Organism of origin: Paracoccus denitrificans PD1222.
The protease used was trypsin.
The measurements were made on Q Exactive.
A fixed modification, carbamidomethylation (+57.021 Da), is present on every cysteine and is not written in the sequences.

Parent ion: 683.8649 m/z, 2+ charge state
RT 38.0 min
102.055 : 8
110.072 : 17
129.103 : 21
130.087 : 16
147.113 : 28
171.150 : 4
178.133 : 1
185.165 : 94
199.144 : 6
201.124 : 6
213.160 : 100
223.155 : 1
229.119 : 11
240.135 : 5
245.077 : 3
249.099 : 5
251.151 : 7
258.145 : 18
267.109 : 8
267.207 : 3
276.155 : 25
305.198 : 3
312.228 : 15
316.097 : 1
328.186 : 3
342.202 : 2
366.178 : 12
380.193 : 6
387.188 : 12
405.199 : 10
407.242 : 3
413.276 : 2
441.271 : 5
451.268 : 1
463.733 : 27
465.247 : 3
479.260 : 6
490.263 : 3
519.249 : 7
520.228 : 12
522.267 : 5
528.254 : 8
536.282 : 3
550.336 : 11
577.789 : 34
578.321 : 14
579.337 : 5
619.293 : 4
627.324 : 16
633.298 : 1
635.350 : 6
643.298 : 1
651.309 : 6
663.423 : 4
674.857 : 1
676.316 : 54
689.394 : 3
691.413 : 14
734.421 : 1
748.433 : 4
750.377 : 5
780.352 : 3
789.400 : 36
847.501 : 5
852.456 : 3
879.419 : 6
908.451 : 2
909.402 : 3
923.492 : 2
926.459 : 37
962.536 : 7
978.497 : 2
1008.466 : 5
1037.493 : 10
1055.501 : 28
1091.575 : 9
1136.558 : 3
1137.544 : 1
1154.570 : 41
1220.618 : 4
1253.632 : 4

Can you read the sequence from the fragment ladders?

The uncharged mass of the precursor at m/z 683.8649 (2+) is 1365.715 Da.

Stepping through the y ions from the C-terminus, beginning from water plus a proton (19.018):
y1 147.113: +128.095 = K
y2 276.155: +129.042 = E
y3 405.199: +129.044 = E
y4 520.228: +115.029 = D
y5 619.293: +99.065 = V
y6 676.316: +57.023 = G
y7 789.400: +113.084 = L/I
y8 926.459: +137.059 = H
y9 1055.501: +129.042 = E
y10 1154.570: +99.069 = V
y11 1253.632: +99.062 = V
What is left from the last y ion to MH+: 113.09 = L/I

b ions: N-terminus first, starting mass one proton (1.007):
b2 213.160: +212.153 = maybe L/I + V; order not shown
b3 312.228: +99.068 = V
b4 441.271: +129.043 = E
b6 691.413: +250.142 = maybe H + L/I; order not shown
b7 748.433: +57.020 = G
b8 847.501: +99.068 = V
b9 962.536: +115.035 = D
b10 1091.575: +129.039 = E
b11 1220.618: +129.043 = E
From the last b ion to the whole peptide (MH+ - H2O): 128.09 = K

Result: IVVEHLGVDEEK, 1365.714 Da (calculated). Caveat: nothing in these steps tells L from I.

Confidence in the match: 0.99
What each peak is:
147.113,y1
276.155,y2
405.199,y3
520.228,y4
619.293,y5
676.316,y6
789.400,y7
926.459,y8
463.733,y8^2+
1055.501,y9
528.254,y9^2+
1154.570,y10
577.789,y10^2+
1253.632,y11
627.324,y11^2+
213.160,b2
312.228,b3
441.271,b4
691.413,b6
748.433,b7
847.501,b8
962.536,b9
1091.575,b10
1220.618,b11
129.103,y1-H2O
130.087,y1-NH3
258.145,y2-H2O
387.188,y3-H2O
908.451,y8-H2O
1037.493,y9-H2O
519.249,y9-H2O^2+
1136.558,y10-H2O
1137.544,y10-NH3
185.165,a2
413.276,a4
663.423,a6
674.857,precursor-H2O^2+
171.150,internal VV-CO
199.144,internal VV
201.124,internal VE-CO
223.155,internal HL-CO
229.119,internal VE
245.077,internal DE
249.099,internal EH-H2O
251.151,internal HL
267.109,internal EH
328.186,internal VVE
366.178,internal VEH
380.193,internal EHL
407.242,internal HLGV
465.247,internal VVEH
479.260,internal VEHL
102.055,imm(E)
110.072,imm(H)